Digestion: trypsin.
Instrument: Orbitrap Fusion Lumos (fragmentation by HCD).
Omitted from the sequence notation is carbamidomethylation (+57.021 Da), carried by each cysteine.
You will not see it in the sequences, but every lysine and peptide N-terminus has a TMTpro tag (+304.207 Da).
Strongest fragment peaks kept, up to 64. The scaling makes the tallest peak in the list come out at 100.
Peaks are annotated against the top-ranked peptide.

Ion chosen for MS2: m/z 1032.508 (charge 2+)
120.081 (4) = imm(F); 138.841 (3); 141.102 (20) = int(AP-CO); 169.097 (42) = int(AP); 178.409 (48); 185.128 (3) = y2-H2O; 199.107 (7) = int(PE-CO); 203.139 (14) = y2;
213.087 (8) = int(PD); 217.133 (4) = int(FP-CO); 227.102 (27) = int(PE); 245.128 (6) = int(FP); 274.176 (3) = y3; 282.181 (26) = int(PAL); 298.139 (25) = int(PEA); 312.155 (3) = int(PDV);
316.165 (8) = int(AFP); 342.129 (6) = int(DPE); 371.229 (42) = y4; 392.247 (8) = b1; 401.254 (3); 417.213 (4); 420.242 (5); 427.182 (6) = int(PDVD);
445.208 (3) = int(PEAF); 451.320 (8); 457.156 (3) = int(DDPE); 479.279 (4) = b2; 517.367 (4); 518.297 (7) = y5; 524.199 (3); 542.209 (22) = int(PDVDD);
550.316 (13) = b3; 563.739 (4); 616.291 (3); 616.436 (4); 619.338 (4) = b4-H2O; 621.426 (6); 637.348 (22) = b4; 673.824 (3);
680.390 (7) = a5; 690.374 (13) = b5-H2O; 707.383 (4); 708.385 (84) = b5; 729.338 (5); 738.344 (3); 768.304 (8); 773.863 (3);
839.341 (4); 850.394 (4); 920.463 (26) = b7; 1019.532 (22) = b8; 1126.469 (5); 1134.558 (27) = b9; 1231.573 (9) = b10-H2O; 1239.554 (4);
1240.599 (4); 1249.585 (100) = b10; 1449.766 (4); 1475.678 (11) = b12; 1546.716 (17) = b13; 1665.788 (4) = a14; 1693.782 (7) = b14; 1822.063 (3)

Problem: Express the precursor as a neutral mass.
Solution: 2063.001 Da; that is (m/z − 1.00728) times 2.

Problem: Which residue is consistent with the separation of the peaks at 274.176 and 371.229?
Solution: Measured gap 97.053 versus residue mass 97.053: a match to proline (P).

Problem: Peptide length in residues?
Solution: The peptide is 18 residues long.

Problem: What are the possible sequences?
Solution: SSASAPDVDDPEAFPALA
Match probability: 0.99

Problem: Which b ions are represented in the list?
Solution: b1, b2, b3, b4, b5, b7, b8, b9, b10, b12, b13 and b14.